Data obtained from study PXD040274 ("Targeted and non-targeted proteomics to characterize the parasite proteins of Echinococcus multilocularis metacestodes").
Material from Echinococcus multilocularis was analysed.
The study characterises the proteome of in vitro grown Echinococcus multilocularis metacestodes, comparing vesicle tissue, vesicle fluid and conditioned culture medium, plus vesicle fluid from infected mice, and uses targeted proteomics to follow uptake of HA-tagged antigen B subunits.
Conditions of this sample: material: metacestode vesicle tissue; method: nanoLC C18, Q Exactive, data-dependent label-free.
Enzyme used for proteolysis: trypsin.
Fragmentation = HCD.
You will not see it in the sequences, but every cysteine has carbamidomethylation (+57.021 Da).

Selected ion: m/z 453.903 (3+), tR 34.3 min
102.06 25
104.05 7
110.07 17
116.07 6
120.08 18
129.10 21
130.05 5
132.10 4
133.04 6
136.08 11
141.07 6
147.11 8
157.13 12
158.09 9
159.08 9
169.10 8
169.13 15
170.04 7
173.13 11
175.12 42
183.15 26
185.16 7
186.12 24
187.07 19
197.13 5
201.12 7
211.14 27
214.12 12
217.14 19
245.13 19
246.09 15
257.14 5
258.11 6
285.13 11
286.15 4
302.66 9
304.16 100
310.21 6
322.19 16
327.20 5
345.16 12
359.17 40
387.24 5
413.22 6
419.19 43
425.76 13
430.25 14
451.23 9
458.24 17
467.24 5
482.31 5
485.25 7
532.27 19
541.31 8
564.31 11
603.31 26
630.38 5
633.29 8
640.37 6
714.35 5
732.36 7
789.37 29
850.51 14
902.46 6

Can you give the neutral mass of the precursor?
Evaluating 3 × (m/z − 1.00728) gives 1358.687 Da.

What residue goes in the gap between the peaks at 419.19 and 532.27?
Observed 113.08, residue mass 113.08, matched to leucine or isoleucine (L/I).

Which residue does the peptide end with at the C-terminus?
Arginine (R)

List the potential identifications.
1. IMNVIGEAIDER: almost certain

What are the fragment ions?
ion	m/z
y2	304.16
y3	419.19
y1	175.12
b3	359.17
y7	789.37
y5	603.31
imm(E)	102.06
NV-28 internal	186.12
a2	217.14
y4	532.27
b2	245.13
GE internal	187.07
b4	458.24
MN internal	246.09
a4	430.25
NV internal	214.12
MNV internal	345.16
y1-17	158.09
GE-28 internal	159.08
y6	732.36
imm(M)	104.05
GEA internal	258.11
y8	902.46
NVI internal	327.20
y6-18	714.35
y2-18	286.15

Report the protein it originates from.
ATP synthase subunit beta (EmuJ_000752000, A0A068YCF1), residues 136 to 147.

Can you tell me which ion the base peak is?
The peak at m/z 304.16 is the ion y2, which here means the last 2 residues (ER), charge 1+.

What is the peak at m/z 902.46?
The annotation at m/z 902.46 is y8, which stands for the last 8 residues (IGEAIDER), charge 1+.

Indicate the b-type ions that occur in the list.
b2, b3 and b4.